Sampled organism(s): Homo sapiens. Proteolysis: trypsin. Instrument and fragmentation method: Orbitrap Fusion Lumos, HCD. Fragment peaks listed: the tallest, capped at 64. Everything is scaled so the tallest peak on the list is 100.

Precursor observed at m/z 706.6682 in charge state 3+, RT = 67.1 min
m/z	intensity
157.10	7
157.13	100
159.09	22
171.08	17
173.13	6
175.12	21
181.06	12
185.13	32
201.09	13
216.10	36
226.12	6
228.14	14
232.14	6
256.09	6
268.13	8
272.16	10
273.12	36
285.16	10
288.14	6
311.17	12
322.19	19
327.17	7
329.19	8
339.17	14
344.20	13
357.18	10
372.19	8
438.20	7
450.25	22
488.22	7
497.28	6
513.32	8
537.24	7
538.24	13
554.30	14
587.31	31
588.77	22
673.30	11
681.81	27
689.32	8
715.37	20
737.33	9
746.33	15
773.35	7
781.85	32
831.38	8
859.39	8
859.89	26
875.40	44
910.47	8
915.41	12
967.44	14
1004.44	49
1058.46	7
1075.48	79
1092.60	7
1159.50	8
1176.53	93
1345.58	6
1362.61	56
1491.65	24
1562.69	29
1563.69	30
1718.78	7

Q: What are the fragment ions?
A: 157.13 is a2; 1176.53 is y9; 1075.48 is y8; 1362.61 is y10; 1004.44 is y7; 875.40 is y6; 216.10 is int(SQ); 273.12 is int(SQG); 781.85 is y12++; 185.13 is b2; 587.31 is y4; 1563.69 is y12 isotope; 1562.69 is y12; 681.81 is y10++; 859.89 is y14++; 1491.65 is y11; 159.09 is imm. W; 588.77 is y9++; 450.25 is y3; 175.12 is y1; 715.37 is y5; 322.19 is y2; 746.33 is y11++; 228.14 is int(GVA); 967.44 is y16++; 201.09 is int(AE); 538.24 is y8++; 915.41 is y15-NH3++; 311.17 is int(ISQ-H2O); 673.30 is y10-NH3++; 272.16 is b3; 285.16 is int(QGV); 357.18 is int(GVAE); 737.33 is y11-H2O++; 372.19 is int(SQGV); 1159.50 is y9-NH3; 329.19 is int(ISQ); 831.38 is y13++; 488.22 is int(AEWT); 438.20 is y6++; 1718.78 is y14; 157.10 is int(GV); 288.14 is int(WT); 1345.58 is y10-NH3

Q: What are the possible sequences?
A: {"AISQGVAEWTAEC(cam)QHQFR": "99%"}